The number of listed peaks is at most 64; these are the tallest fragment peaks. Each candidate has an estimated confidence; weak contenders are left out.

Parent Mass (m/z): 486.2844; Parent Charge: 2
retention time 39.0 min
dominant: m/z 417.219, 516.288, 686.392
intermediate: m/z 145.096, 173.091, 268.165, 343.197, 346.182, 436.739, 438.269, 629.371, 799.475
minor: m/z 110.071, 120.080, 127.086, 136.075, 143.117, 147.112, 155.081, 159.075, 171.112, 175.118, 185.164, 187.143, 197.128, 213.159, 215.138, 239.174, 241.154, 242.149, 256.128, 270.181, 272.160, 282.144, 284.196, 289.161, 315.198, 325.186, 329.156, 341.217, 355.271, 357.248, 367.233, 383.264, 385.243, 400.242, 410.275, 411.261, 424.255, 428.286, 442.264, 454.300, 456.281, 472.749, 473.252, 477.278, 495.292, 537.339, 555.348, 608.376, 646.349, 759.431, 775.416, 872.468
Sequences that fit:
* ATIGIVAGGGR (99%)
Molecular formula: C41H74N14O13
Calculated monoisotopic mass: 970.5560 Da
Error: -1.8 ppm
Matched intensity: 88%
From protein: 60S ribosomal protein L2 (FGENESH: predicted gene_1.22, A0A061BIG9)
Protein's organism: Rhodotorula toruloides
Annotated peaks:
143.12 int(IG-28)
145.10 a2
155.08 b2-18
171.11 int(IG)
173.09 b2
175.12 y1
185.16 int(IV-28)
187.14 int(TI-28)
197.13 int(TI-18)
213.16 int(IV)
215.14 int(TI)
268.17 b3-18
270.18 int(GIV)
272.16 int(TIG)
284.20 int(IGI)
289.16 y3
325.19 b4-18
329.16 y4-17
341.22 int(GIVA)
343.20 b4
346.18 y4
383.26 int(IGIV)
385.24 int(TIGI)
400.24 y9^2+
417.22 y5
428.29 a5
438.27 b5-18
456.28 b5
477.28 precursor-18^2+
516.29 y6
537.34 b6-18
555.35 b6
608.38 b7-18
629.37 y7
686.39 y8
799.48 y9

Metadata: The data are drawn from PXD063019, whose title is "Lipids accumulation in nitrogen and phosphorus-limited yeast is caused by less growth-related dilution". Species in the dataset: Yarrowia lipolytica and Rhodotorula toruloides. Sample conditions: strain: IFO0880; material: cells; method: label-free data-dependent acquisition, Orbitrap Fusion Lumos. Proteins were subjected to digestion with trypsin. The experiment used HCD for fragmentation.